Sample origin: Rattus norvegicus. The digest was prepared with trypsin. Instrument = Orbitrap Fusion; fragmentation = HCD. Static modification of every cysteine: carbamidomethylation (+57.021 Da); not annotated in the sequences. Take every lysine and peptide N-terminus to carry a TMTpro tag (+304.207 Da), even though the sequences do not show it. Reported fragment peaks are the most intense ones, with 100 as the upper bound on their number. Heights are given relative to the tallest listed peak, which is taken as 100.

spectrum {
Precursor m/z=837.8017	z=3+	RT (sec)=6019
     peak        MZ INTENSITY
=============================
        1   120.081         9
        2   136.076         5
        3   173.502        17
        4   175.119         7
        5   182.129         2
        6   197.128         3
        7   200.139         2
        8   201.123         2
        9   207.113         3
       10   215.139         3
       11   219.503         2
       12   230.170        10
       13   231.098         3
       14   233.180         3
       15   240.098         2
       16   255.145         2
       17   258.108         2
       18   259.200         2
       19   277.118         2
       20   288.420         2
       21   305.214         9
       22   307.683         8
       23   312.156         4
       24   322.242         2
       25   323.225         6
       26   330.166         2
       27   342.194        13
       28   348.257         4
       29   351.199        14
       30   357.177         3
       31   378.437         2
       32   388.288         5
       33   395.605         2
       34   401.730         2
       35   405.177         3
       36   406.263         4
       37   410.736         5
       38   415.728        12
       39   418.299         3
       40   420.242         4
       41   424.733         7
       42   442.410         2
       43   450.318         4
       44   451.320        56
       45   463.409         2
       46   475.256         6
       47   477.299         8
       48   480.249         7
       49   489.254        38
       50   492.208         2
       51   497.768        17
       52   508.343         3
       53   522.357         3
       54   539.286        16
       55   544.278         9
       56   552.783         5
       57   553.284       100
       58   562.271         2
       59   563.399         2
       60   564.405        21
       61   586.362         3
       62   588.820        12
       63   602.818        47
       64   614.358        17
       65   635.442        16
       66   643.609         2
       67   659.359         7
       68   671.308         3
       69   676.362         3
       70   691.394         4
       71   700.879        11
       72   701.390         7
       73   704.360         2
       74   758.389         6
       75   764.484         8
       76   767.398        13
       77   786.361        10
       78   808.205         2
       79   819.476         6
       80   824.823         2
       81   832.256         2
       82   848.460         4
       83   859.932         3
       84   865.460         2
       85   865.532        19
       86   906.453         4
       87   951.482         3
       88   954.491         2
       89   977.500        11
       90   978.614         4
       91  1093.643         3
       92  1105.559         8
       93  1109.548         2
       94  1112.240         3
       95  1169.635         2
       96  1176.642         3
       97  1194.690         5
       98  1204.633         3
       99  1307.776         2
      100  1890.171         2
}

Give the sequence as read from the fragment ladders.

The precursor m/z of 837.8017 at charge 3+ translates to a neutral mass of 2510.383 Da.

y ions, from the C-terminus, starting at water plus a proton (19.018):
y1 451.320: +432.302 = K(+304.21)
y2 564.405: +113.085 = L/I
y3 635.442: +71.037 = A
y4 764.484: +129.042 = E
y5 865.532: +101.048 = T
y6 978.614: +113.082 = L/I
y7 1093.643: +115.029 = D
y8 1194.690: +101.047 = T
y9 1307.776: +113.086 = L/I
From the last y ion up to MH+: 1203.61 = a gap that this step does not resolve

With a proton (1.007) as the starting point, the b ladder from the N-terminus reads:
b1 406.263: +405.256 = T with the terminal +304.21
b2 477.299: +71.036 = A
b3 614.358: +137.059 = H
b4 701.390: +87.032 = S
b5 848.460: +147.070 = F
b6 977.500: +129.040 = E
b7 1105.559: +128.059 = Q
b8 1204.633: +99.074 = V

The assignment is TAHSFEQVLTDITEAIK, and calculation gives its mass as 2510.388 Da. These steps cannot tell L from I.

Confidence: firm, 99%
Peaks accounted for:
120.081,F immonium
197.128,int. LT-18
215.139,int. LT
231.098,int. TE
240.098,int. EQ-18
258.108,int. EQ
277.118,int. FE
305.214,whole tag
307.683,b3^2
312.156,int. LTD-18
330.166,int. LTD
342.194,b4-18^2
351.199,b4^2
357.177,int. EQV
405.177,int. FEQ
406.263,b1
415.728,b5-18^2
424.733,b5^2
451.320,y1
477.299,b2
480.249,b6-18^2
489.254,b6^2
492.208,int. SFEQ
544.278,b7-18^2
553.284,b7^2
564.405,y2
586.362,a3
602.818,b8^2
614.358,b3
635.442,y3
659.359,b9^2
700.879,b10-18^2
701.390,b4
758.389,b11-18^2
764.484,y4
767.398,b11^2
848.460,b5
865.460,b13-18^2
865.532,y5
977.500,b6
978.614,y6
1093.643,y7
1105.559,b7
1194.690,y8
1204.633,b8
1307.776,y9